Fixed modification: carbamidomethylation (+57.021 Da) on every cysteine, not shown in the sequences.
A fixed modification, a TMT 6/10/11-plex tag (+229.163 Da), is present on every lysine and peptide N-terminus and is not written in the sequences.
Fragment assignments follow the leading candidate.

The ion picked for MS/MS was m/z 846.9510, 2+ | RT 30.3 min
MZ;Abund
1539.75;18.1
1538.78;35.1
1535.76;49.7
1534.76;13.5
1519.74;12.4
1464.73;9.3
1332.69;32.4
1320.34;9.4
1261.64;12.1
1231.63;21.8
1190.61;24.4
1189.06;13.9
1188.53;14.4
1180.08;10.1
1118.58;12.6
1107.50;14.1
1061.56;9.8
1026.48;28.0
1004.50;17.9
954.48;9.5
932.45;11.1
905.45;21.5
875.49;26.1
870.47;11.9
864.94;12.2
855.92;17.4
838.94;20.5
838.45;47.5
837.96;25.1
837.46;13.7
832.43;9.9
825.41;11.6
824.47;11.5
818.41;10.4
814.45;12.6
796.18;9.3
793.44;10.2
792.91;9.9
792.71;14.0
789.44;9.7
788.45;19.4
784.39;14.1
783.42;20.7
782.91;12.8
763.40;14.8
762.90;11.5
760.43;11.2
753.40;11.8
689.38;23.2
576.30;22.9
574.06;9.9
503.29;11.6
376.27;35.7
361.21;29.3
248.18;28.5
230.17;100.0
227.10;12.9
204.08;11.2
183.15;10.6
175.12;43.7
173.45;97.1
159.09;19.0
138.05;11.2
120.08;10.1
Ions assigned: y1 +R at 175.12, y5 at 503.29, y7 +WE at 818.41, y8 +S at 905.45, y9 +V at 1004.50, y11 +NL at 1231.63, y12 +T at 1332.69, b1 +M at 361.21, b3 +TN at 576.30, b4 +L at 689.38, b5 +V at 788.45, b6 +S at 875.49, b7 +W at 1061.56, b8 +E at 1190.61, b9 +A at 1261.64, immonium W at 159.09, whole tag at 230.17
What it could be:
1) MTNLVSWEAVSAR (0.99)
PTMs: only the fixed ones; Elemental formula: C71[13C]4H122N19[15N]O22S; Theoretical neutral mass: 1691.8868 Da; Precursor mass error: +0.4 ppm; Cleavages seen: 10 of 12; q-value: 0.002; Protein match: Superoxide dismutase [Fe] 1, chloroplastic (FSD1, P21276); Residues: 191-203; Species: Arabidopsis thaliana; Stretches of unproven order: V10-A12

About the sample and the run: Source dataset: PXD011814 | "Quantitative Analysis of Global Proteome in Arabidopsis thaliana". In terms of species, the sample is from Arabidopsis thaliana. Recorded for this sample: material: seedling. The proteins were cleaved with trypsin. Peptides were fragmented with HCD and the spectra were recorded on Q Exactive.